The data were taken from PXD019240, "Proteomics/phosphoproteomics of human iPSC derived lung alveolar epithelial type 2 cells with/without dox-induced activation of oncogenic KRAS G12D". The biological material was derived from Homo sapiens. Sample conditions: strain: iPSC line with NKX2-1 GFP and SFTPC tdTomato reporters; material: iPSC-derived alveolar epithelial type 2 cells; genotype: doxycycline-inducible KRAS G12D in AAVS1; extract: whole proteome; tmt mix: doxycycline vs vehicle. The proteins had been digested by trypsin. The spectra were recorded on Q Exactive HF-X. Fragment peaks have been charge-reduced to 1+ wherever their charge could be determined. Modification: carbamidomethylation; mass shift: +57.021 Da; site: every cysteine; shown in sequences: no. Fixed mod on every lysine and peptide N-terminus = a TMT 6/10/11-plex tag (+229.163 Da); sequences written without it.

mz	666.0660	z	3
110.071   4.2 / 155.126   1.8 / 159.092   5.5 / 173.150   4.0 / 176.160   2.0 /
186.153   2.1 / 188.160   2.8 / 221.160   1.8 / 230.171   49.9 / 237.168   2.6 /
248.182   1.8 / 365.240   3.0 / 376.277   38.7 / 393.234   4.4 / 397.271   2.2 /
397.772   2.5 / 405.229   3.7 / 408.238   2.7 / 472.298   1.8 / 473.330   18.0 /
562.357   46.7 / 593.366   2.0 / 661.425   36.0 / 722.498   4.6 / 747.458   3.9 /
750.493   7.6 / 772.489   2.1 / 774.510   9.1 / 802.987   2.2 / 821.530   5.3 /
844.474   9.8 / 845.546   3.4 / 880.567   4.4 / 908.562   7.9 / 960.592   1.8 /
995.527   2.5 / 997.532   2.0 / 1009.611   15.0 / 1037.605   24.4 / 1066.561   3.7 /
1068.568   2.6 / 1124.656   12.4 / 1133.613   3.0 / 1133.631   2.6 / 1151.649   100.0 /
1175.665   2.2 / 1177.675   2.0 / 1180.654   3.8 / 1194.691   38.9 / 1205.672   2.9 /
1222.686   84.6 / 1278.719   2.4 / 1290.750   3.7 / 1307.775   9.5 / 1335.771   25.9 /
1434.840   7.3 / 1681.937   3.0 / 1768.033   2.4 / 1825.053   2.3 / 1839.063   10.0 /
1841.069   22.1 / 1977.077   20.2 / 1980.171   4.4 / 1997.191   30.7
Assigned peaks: 376.277 y1, 562.357 y2, 661.425 y3, 774.510 y4, 845.546 y5, 1175.665 y8, 393.234 b1, 750.493 b2, 821.530 b3, 908.562 b4, 1037.605 b5, 1151.649 b6, 1222.686 b7, 1335.771 b8, 1434.840 b9, 1133.631 b6-H2O, 365.240 a1, 722.498 a2, 880.567 a4, 1009.611 a5, 1194.691 a7, 1307.775 a8, 159.092 imm. W, 230.171 whole tag
Putative IDs:
#1 YKASENAIVWK 0.99
Modified residues: only the fixed ones; Molecular formula: C85[13C]12H153N18[15N]3O23; Monoisotopic mass: 1995.1762 Da; Explained intensity: 72%; Backbone bonds with an ion: 10 of 10; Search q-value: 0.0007; Protein: AP-2 complex subunit mu (AP2M1, Q96CW1); Protein's organism: Homo sapiens; Observed mass: 1995.176 Da; Stretches of unproven order: none